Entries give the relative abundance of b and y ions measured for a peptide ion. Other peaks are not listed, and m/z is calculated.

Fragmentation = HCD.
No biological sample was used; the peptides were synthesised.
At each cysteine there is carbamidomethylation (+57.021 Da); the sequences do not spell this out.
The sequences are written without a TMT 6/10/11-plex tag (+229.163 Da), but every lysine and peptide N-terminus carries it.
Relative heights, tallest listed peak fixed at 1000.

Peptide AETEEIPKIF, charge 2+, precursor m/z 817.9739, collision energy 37
mz:789.383 ab:1000 (b5+), mz:733.481 ab:930 (y4+), mz:902.467 ab:530 (b6+), mz:678.892 ab:370 (b8++), mz:660.340 ab:240 (b4+), mz:430.250 ab:210 (b2+), mz:301.207 ab:160 (b1+), mz:735.434 ab:140 (b9++)
mz:846.565 ab:110 (y5+), mz:531.298 ab:100 (b3+), mz:975.608 ab:50 (y6+), mz:1205.698 ab:50 (y8+), mz:636.428 ab:40 (y3+), mz:1104.650 ab:30 (y7+), mz:1334.740 ab:30 (y9+), mz:999.520 ab:20 (b7+)

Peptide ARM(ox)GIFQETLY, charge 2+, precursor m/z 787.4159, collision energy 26
mz:696.879 ab:1000 (b10++), mz:640.337 ab:870 (b9++), mz:589.813 ab:300 (b8++), mz:295.165 ab:90 (y2+), mz:525.292 ab:70 (b7++), mz:774.449 ab:60 (b5+), mz:1279.667 ab:60 (b9+), mz:1178.619 ab:50 (b8+)
mz:182.081 ab:40 (y1+), mz:1049.576 ab:40 (b7+), mz:921.518 ab:30 (b6+), mz:301.207 ab:20 (b1+), mz:396.213 ab:20 (y3+), mz:457.308 ab:20 (b2+), mz:461.263 ab:20 (b6++), mz:661.365 ab:20 (b4+)
mz:604.344 ab:10 (b3+), mz:653.314 ab:10 (y5+), mz:800.383 ab:10 (y6+), mz:1273.625 ab:10 (y10+), mz:1392.751 ab:10 (b10+)

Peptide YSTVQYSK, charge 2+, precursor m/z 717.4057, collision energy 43
mz:581.313 ab:1000 (b3+), mz:393.234 ab:890 (b1+), mz:463.308 ab:770 (y2+), mz:480.266 ab:680 (b2+), mz:376.276 ab:630 (y1+), mz:626.371 ab:620 (y3+), mz:808.440 ab:580 (b5+), mz:680.382 ab:550 (b4+)
mz:754.430 ab:420 (y4+), mz:1041.578 ab:160 (y7+), mz:853.498 ab:150 (y5+), mz:971.504 ab:110 (b6+), mz:954.546 ab:80 (y6+), mz:1058.536 ab:40 (b7+)

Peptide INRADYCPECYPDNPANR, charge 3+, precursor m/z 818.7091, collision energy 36
mz:571.295 ab:1000 (y5+), mz:400.235 ab:880 (b5++), mz:783.374 ab:750 (y7+), mz:754.845 ab:400 (b10++), mz:942.416 ab:390 (b13++), mz:175.119 ab:360 (y1+), mz:674.829 ab:340 (b9++), mz:1332.564 ab:280 (y11+)
mz:561.782 ab:240 (b7++), mz:1106.468 ab:230 (y9+), mz:457.252 ab:220 (y4+), mz:836.376 ab:210 (b11++), mz:946.438 ab:200 (y8+), mz:799.462 ab:180 (b5+), mz:999.438 ab:180 (b14++), mz:1655.658 ab:120 (y13+)
mz:1122.556 ab:110 (b7+), mz:343.254 ab:100 (b1+), mz:686.322 ab:90 (y6+), mz:392.191 ab:80 (y7++), mz:1140.504 ab:80 (b17++), mz:962.526 ab:70 (b6+), mz:1348.652 ab:70 (b9+), mz:481.766 ab:60 (b6++)
mz:610.308 ab:40 (b8++), mz:289.162 ab:30 (y2+), mz:307.203 ab:30 (b3++), mz:613.398 ab:30 (b3+)

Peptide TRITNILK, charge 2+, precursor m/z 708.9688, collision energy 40
mz:376.276 ab:1000 (y1+), mz:489.360 ab:270 (y2+), mz:487.319 ab:210 (b2+), mz:817.534 ab:140 (y5+), mz:1041.662 ab:130 (b7+), mz:716.487 ab:110 (y4+), mz:331.218 ab:100 (b1+), mz:602.444 ab:100 (y3+)
mz:815.494 ab:100 (b5+), mz:930.619 ab:90 (y6+), mz:928.578 ab:80 (b6+)

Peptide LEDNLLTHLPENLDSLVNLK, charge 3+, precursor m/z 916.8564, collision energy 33
mz:583.324 ab:1000 (b8++), mz:639.866 ab:570 (b9++), mz:603.403 ab:360 (y3+), mz:1028.583 ab:270 (b7+), mz:376.276 ab:240 (y1+), mz:1470.837 ab:240 (y11+), mz:702.471 ab:210 (y4+), mz:902.587 ab:150 (y6+)
mz:735.922 ab:140 (y11++), mz:927.535 ab:140 (b6+), mz:814.451 ab:130 (b5+), mz:489.360 ab:120 (y2+), mz:587.324 ab:120 (b3+), mz:911.517 ab:120 (y14++), mz:1017.614 ab:110 (y7+), mz:1165.641 ab:90 (b8+)
mz:1278.725 ab:90 (b9+), mz:923.991 ab:80 (b14++), mz:866.478 ab:70 (b13++), mz:701.367 ab:60 (b4+), mz:792.464 ab:60 (y12++), mz:809.936 ab:60 (b12++), mz:752.914 ab:50 (b11++), mz:815.555 ab:50 (y5+)
mz:967.507 ab:40 (b15++), mz:1130.698 ab:40 (y8+), mz:343.254 ab:30 (b1+), mz:860.993 ab:30 (y13++), mz:1024.049 ab:30 (b16++), mz:1073.583 ab:30 (b17++), mz:1244.741 ab:30 (y9+), mz:472.297 ab:20 (b2+)
mz:688.393 ab:10 (b10++), mz:1373.784 ab:10 (y10+)

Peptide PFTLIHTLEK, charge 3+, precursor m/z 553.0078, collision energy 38
mz:688.423 ab:1000 (b4+), mz:719.450 ab:730 (y4+), mz:801.507 ab:730 (b5+), mz:618.402 ab:650 (y3+), mz:505.318 ab:590 (y2+), mz:575.339 ab:550 (b3+), mz:376.276 ab:450 (y1+), mz:469.787 ab:190 (b6++)
mz:428.758 ab:160 (y5++), mz:856.509 ab:150 (y5+), mz:474.291 ab:100 (b2+), mz:520.311 ab:100 (b7++), mz:641.374 ab:20 (b9++), mz:969.593 ab:20 (y6+), mz:938.566 ab:10 (b6+)

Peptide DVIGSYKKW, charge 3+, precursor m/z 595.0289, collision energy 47
mz:345.197 ab:1000 (b1+), mz:444.266 ab:520 (b2+), mz:557.350 ab:220 (b3+), mz:562.355 ab:190 (y2+), mz:614.371 ab:190 (b4+), mz:701.403 ab:190 (b5+), mz:864.466 ab:70 (b6+), mz:613.869 ab:40 (y6++)
mz:1226.730 ab:30 (y6+), mz:460.310 ab:20 (y3++), mz:611.366 ab:20 (b7++), mz:670.411 ab:20 (y7++), mz:719.945 ab:10 (y8++), mz:919.613 ab:10 (y3+)

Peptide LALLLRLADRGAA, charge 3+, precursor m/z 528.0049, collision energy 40
mz:527.375 ab:1000 (b3+), mz:414.291 ab:808 (b2+), mz:640.460 ab:654 (b4+), mz:604.900 ab:539 (b9++), mz:673.363 ab:461 (y7+), mz:374.215 ab:423 (y4+), mz:343.254 ab:346 (b1+), mz:560.279 ab:308 (y6+)
mz:455.326 ab:192 (b6++), mz:489.242 ab:154 (y5+), mz:620.380 ab:115 (y12++), mz:161.092 ab:77 (y2+), mz:547.387 ab:77 (b8++), mz:584.862 ab:77 (y11++), mz:753.544 ab:77 (b5+), mz:471.778 ab:38 (y9++)

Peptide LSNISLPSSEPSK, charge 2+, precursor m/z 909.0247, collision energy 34
mz:560.361 ab:1000 (y3+), mz:960.520 ab:704 (y7+), mz:744.445 ab:556 (b5+), mz:544.329 ab:426 (b3+), mz:857.529 ab:407 (b6+), mz:657.413 ab:315 (b4+), mz:343.254 ab:296 (b1+), mz:376.276 ab:222 (y1+)
mz:430.286 ab:167 (b2+), mz:1160.636 ab:111 (y9+), mz:776.435 ab:93 (y5+), mz:689.403 ab:74 (y4+), mz:1073.604 ab:74 (y8+), mz:863.467 ab:56 (y6+), mz:1257.689 ab:56 (b10+), mz:463.308 ab:37 (y2+)
mz:1041.614 ab:19 (b8+), mz:1273.720 ab:19 (y10+)

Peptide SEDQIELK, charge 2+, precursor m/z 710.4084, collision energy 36
mz:561.272 ab:1000 (b3+), mz:376.276 ab:500 (y1+), mz:689.330 ab:480 (b4+), mz:931.457 ab:470 (b6+), mz:489.360 ab:440 (y2+), mz:618.402 ab:390 (y3+), mz:859.545 ab:370 (y5+), mz:802.414 ab:290 (b5+)
mz:446.245 ab:200 (b2+), mz:1044.541 ab:200 (b7+), mz:731.486 ab:190 (y4+), mz:317.202 ab:170 (b1+), mz:974.572 ab:130 (y6+), mz:1103.615 ab:80 (y7+)